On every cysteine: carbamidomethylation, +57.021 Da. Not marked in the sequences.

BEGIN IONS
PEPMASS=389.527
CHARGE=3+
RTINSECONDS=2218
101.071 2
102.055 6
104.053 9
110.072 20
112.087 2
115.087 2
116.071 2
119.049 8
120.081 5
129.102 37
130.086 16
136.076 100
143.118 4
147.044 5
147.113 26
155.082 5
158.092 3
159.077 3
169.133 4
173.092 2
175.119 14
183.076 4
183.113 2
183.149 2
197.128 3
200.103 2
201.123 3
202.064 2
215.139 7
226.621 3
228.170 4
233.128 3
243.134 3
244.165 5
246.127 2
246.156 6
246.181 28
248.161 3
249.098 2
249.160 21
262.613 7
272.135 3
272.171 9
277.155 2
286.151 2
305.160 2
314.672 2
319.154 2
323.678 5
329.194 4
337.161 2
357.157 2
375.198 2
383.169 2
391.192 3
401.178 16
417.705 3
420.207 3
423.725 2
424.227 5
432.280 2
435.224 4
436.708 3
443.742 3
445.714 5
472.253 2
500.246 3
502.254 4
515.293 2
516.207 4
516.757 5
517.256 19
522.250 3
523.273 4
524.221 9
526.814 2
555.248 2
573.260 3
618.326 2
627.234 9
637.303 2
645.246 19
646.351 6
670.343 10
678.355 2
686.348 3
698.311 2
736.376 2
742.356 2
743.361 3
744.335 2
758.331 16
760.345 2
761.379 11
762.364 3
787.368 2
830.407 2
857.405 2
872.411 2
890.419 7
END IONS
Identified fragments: 102.055 -> immonium E, 112.087 -> immonium R-NH3, 129.102 -> y1-H2O, 130.086 -> y1-NH3, 136.076 -> immonium Y, 147.113 -> y1, 228.170 -> y2-H2O, 246.181 -> y2, 249.160 -> a2, 277.155 -> b2, 314.672 -> y5-H2O++, 323.678 -> y5++, 383.169 -> internal DER-H2O, 401.178 -> internal DER, 436.708 -> y7-H2O++, 445.714 -> y7++, 500.246 -> internal ERDV, 502.254 -> y8++, 516.207 -> internal DERD, 646.351 -> y5, 743.361 -> y6-H2O, 761.379 -> y6, 872.411 -> y7-H2O, 890.419 -> y7
Putative IDs:
  YLEDERDVK [0.99]
PTMs: none
Explained intensity: 48%
Bond coverage: 6 of 8
Protein match: Glucose-methanol-choline oxidoreductase N-terminal domain-containing protein (DPMN_082833, A0A9D4BAI2)
Neutral mass: 1165.559 Da
Residues whose order the peaks leave open: E5-D7

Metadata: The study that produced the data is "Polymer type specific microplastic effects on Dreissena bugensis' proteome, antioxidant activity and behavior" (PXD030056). The sample was sourced from Dreissena rostriformis bugensis. The proteins were cleaved with trypsin. The instrument was Q Exactive HF-X.